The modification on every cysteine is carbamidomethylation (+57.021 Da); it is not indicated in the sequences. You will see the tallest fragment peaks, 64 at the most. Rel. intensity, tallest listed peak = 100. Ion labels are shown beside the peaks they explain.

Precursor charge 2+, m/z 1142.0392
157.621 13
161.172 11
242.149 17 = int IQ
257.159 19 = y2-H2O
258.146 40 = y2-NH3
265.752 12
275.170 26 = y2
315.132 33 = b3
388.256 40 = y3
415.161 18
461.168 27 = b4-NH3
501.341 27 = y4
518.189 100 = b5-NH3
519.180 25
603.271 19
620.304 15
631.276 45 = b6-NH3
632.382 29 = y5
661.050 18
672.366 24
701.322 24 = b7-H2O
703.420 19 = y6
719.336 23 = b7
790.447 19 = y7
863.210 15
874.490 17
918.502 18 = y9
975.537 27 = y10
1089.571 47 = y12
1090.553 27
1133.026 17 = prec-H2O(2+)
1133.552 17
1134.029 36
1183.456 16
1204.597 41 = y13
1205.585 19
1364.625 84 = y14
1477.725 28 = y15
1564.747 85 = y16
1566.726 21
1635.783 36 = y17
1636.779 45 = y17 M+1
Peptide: QGEYGLASICN(+0.98)GGGGASAMLIQK [98%]
Modified residues: deamidation on N11; Formula: C95H155N27O34S2; Calculated mass: 2282.0671 Da; Precursor mass error: -1.4 ppm; Explained intensity: 74%; Backbone bonds with an ion: 15 of 22; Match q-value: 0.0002; From protein: Acetyl-CoA acetyltransferase, mitochondrial (ACAT1, P24752); Protein positions: 404-426; Precursor neutral mass: 2282.064 Da

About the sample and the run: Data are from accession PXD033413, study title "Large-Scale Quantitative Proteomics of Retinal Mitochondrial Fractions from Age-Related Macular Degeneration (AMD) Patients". The sample under study is from Homo sapiens. Digestion was done with trypsin. Analysis was carried out on Orbitrap Fusion Lumos.